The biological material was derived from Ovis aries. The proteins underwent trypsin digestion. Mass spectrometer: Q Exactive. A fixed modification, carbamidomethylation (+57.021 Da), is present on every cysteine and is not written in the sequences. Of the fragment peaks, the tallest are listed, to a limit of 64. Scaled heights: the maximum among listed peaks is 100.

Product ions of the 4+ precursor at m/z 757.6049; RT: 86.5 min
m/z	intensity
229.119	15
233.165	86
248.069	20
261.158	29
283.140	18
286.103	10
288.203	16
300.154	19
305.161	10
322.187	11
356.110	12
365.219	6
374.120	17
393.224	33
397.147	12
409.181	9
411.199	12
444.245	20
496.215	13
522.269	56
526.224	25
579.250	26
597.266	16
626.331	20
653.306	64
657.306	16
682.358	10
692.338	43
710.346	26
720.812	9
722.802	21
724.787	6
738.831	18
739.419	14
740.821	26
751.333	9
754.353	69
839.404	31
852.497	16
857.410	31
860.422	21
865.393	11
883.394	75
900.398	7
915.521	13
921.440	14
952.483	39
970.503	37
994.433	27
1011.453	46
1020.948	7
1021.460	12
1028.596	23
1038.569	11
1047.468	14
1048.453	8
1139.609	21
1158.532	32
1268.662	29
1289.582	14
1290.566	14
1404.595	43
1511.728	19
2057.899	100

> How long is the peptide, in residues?
26 amino acid residues.

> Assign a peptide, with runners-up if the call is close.
- FLSN[+0.9840]GHVTIPGQQDKDMFQETMEAFR (0.90)

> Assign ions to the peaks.
* 2057.90 = y17
* 233.17 = a2
* 883.39 = y7
* 754.35 = y6
* 653.31 = y5
* 522.27 = y4
* 1011.45 = y8
* 1404.60 = y11
* 952.48 = b9-H2O
* 970.50 = b9
* 393.22 = y3
* 1158.53 = y9
* 857.41 = b8
* 839.40 = b8-H2O
* 261.16 = b2
* 994.43 = y8-NH3
* 526.22 = internal PGQQD
* 283.14 = internal PGQ
* 657.31 = b6
* 1289.58 = y10
* 397.15 = internal SN[+0.9840]GH
* 411.20 = internal PGQQ
* 322.19 = y2
* 865.39 = y7-H2O
* 305.16 = y2-NH3
* 409.18 = internal N[+0.9840]GHV
* 1020.95 = y17-NH3 2+

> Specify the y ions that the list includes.
y2, y3, y4, y5, y6, y7, y8, y9, y10, y11 and y17.